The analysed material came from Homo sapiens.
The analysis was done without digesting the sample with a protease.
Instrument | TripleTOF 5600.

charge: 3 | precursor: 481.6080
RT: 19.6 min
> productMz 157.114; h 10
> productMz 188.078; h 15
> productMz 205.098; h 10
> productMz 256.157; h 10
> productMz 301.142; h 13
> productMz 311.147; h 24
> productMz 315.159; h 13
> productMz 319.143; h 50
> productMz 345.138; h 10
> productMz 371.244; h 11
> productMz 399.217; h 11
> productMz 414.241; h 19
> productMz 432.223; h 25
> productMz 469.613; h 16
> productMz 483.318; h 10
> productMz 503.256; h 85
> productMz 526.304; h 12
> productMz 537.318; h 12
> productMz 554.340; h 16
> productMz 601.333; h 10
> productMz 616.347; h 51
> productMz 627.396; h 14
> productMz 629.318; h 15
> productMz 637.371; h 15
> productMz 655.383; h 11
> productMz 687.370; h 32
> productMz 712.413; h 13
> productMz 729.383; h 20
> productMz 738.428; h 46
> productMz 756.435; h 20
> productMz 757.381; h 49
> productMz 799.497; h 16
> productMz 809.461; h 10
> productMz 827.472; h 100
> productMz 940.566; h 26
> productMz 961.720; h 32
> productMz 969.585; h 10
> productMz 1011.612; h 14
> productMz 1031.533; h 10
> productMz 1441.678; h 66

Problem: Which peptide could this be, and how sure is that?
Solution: NVRIATTALAIYH, 0.99

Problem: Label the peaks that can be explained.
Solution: 827.472 b8 | 503.256 y4 | 616.347 y5 | 319.143 y2 | 738.428 b7-H2O | 687.370 y6 | 940.566 b9 | 432.223 y3 | 756.435 b7 | 414.241 b8++ | 554.340 b5 | 637.371 b6-H2O | 1011.612 b10 | 627.396 a6 | 537.318 b5-NH3 | 655.383 b6 | 809.461 b8-H2O

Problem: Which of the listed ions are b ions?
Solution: b5, b6, b7, b8, b9 and b10.

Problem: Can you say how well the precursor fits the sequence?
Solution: The error is -1.4 ppm relative to the theoretical m/z of 481.6087.